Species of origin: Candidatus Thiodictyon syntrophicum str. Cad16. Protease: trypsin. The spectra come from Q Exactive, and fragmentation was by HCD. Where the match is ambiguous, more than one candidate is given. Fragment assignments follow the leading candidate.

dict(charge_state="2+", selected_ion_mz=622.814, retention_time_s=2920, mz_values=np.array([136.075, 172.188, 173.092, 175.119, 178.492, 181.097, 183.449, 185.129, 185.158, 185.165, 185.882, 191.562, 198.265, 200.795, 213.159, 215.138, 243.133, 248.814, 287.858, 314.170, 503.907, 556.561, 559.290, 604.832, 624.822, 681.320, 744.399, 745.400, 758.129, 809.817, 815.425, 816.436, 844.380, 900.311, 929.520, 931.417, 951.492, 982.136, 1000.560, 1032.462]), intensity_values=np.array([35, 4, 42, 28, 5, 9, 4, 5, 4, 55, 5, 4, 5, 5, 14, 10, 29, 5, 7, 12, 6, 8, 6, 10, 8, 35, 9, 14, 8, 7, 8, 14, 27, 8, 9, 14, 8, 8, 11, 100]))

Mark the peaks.
175.119 (y1 +R) | 681.320 (y5) | 844.380 (y6 +Y) | 931.417 (y7 +S) | 1032.462 (y8 +T) | 213.159 (b2 +LV) | 185.165 (a2) | 136.075 (imm Y)

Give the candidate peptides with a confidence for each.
{"LVTSYTEFER": 0.99}

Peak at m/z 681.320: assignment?
The annotation at m/z 681.320 is y5, which stands for the last 5 residues (TEFER), charge 1+.